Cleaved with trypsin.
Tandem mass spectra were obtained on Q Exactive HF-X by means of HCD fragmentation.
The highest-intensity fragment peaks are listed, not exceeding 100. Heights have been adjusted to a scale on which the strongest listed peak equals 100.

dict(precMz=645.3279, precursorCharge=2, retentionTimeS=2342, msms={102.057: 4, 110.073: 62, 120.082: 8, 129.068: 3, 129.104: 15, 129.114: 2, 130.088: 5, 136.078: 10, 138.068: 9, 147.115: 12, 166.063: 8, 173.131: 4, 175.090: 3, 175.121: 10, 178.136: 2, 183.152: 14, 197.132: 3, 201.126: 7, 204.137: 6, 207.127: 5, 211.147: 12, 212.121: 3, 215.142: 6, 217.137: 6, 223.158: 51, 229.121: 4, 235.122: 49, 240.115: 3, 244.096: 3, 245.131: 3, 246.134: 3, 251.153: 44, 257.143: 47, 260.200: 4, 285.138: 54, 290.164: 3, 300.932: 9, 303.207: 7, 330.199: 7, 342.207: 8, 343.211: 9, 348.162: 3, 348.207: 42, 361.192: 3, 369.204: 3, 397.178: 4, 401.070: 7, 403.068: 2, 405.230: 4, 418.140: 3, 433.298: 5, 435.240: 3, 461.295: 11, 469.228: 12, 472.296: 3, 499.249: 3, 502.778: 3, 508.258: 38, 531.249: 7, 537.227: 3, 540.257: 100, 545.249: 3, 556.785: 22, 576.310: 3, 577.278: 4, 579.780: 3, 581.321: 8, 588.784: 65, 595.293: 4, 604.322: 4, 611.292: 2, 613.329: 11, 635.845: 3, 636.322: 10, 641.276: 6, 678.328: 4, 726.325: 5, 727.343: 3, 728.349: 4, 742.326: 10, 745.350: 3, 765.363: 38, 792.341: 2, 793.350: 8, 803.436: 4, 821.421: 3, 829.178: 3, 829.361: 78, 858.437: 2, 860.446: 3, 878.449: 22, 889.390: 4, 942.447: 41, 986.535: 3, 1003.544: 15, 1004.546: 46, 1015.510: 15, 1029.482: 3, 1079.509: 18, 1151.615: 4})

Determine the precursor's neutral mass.
Take the m/z, subtract 1.00728, multiply what remains by 2, and you get 1288.641 Da.

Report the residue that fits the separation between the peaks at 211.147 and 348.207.
The distance between the peaks is 137.060, which fits the residue mass of histidine (H), 137.059.

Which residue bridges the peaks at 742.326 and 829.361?
Taking the difference yields 87.035, in agreement with serine (S), residue mass 87.032.

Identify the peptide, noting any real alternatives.
IPHISTGDM(+15.99)FR (near certain)

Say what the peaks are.
y1 175.121 | y3 469.228 | y5 641.276 | y6 742.326 | y7 829.361 | y8 942.447 | y9 1079.509 | y9^2 540.257 | y10^2 588.784 | b2 211.147 | b3 348.207 | b4 461.295 | b8 821.421 | y3-CH4SO 405.230 | y5-CH4SO 577.278 | y6-CH4SO 678.328 | y7-CH4SO 765.363 | y8-CH4SO 878.449 | y9-CH4SO 1015.510 | y9-CH4SO^2 508.258 | y9-H2O^2 531.249 | y10-CH4SO^2 556.785 | y10-H2O^2 579.780 | b3-H2O 330.199 | a2 183.152 | a4 433.298 | precursor-CH4SO^2 613.329 | precursor-H2O^2 636.322 | int IS-CO 173.131 | int IS 201.126 | int PH-CO 207.127 | int HI-CO 223.158 | int PH 235.122 | int HI 251.153 | int PHIS 435.240 | imm H 110.073 | imm F 120.082 | imm R 129.114

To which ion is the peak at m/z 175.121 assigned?
At m/z 175.121: y1, corresponding to the last residue (R), charge 1+.

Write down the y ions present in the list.
y1, y3, y5, y6, y7, y8, y9 and y10.

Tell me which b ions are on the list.
b2, b3, b4 and b8.